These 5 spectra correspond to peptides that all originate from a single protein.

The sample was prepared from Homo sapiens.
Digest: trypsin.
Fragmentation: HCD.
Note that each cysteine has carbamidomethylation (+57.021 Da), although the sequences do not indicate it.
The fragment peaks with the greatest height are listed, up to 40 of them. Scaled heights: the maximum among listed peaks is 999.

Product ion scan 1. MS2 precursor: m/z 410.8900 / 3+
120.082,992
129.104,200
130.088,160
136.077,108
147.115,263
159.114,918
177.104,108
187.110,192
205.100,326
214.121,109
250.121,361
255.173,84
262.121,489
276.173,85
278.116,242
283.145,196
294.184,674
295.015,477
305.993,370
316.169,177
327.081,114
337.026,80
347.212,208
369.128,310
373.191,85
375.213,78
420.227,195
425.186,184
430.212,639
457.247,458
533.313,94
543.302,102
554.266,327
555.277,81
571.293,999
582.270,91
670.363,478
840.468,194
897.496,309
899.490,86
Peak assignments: immonium F 120.082, y1-H2O 129.104, y1-NH3 130.088, immonium Y 136.077, y1 147.115, a2 159.114, int(FG-CO) 177.104, b2 187.110, int(FG) 205.100, int(VN) 214.121, int(NY-CO) 250.121, int(FGG) 262.121, y2-H2O 276.173, int(NY) 278.116, y2 294.184, b3-H2O 316.169, b4-H2O 373.191, int(NYF) 425.186, b5-H2O 430.212, y3 457.247, b6-H2O 543.302, y4-NH3 554.266, y4 571.293, y5 670.363, y7 840.468, y8 897.496
Best candidate: SVFGGLVNYFK
Match probability: 0.90
Runners-up: none

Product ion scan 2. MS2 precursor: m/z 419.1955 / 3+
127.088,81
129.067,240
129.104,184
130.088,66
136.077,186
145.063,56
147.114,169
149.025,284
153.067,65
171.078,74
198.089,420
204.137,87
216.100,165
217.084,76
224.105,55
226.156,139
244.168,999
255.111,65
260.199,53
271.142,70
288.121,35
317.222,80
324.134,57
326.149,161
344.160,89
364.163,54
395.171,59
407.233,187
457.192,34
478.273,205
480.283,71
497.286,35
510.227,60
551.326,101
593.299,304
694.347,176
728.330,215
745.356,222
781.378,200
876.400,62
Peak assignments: b2 129.067, y1-H2O 129.104, y1-NH3 130.088, immonium Y 136.077, int(GS) 145.063, y1 147.114, int(AGS-H2O) 198.089, int(AGS) 216.100, int(TD) 217.084, y2-H2O 226.156, y2 244.168, b4-H2O 255.111, int(TDA) 288.121, b5-H2O 326.149, b5 344.160, y3 407.233, b6-H2O 457.192, y4 478.273, y5 593.299, y6 694.347, y7 781.378
Best candidate: GAGSAMSTDAYPK
Match probability: 0.99
Runners-up: none

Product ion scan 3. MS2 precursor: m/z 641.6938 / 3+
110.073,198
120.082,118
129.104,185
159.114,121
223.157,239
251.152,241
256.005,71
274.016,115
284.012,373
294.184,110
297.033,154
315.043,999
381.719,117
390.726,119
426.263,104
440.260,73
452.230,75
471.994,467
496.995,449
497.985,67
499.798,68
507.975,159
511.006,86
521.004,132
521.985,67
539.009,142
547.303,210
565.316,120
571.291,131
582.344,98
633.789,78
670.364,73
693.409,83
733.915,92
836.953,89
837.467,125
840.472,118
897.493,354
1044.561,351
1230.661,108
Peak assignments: immonium H 110.073, immonium F 120.082, y1-H2O 129.104, a2 223.157, b2 251.152, y2 294.184, b7-H2O 2+ 381.719, b7 2+ 390.726, b8 2+ 440.260, b4 452.230, b5-H2O 547.303, b5 565.316, y4 571.291, y5 670.364, b6 693.409, b14 2+ 733.915, y7 840.472, y8 897.493, y9 1044.561, y11 1230.661
Best candidate: HINSIKSVFGGLVNYFK
Match probability: 0.99
Runners-up: none

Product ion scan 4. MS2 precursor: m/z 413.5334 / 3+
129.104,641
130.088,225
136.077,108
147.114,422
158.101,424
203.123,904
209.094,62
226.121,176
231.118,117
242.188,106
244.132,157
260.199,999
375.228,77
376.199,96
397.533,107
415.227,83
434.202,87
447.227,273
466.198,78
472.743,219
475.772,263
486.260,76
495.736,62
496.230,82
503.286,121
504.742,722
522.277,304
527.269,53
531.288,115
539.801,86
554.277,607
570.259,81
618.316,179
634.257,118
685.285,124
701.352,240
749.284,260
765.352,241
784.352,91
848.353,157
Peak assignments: y1-H2O 129.104, y1-NH3 130.088, y1 147.114, a2 203.123, b2 231.118, y2-H2O 242.188, int(DK) 244.132, y2 260.199, y3 375.228, y7-CH4SO 2+ 415.227, y7 2+ 447.227, y8-CH4SO 2+ 472.743, y4-NH3 486.260, y8-H2O 2+ 495.736, y8-NH3 2+ 496.230, y4 503.286, y8 2+ 504.742, y9-CH4SO 2+ 522.277, y9 2+ 554.277, y5 618.316, y6-CH4SO 701.352, y6 765.352
Best candidate: MVDKM[Oxidation]DQDLK
Match probability: 0.99
Runners-up: none

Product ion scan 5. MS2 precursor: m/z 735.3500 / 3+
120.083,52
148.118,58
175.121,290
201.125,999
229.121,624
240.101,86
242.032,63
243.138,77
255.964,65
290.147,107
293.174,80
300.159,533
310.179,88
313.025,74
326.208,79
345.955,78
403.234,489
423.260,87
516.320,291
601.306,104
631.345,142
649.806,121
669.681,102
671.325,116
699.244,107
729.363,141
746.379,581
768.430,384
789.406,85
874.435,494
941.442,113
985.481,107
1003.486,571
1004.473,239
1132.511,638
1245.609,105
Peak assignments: y1 175.121, a2 201.125, b2 229.121, int(EI) 243.138, y2 290.147, b3 300.159, y3 403.234, y4 516.320, b6 601.306, y5 631.345, b7 729.363, y6 746.379, y7 874.435, b9-H2O 941.442, y8-H2O 985.481, y8 1003.486, y9 1132.511, y10 1245.609
Best candidate: DIALGMQTEIEEQDDILDR
Match probability: 0.90
Runners-up: none

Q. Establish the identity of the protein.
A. Synaptosomal-associated protein 29 (SNAP29, O95721).

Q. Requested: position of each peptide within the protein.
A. MVDKMDQDLK (94-103), HINSIKSVFGGLVNYFK (108-124), SVFGGLVNYFK (114-124), GAGSAMSTDAYPK (179-191), DIALGMQTEIEEQDDILDR (218-236).

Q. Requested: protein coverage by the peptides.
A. 59 of 258 amino acid residues (23%).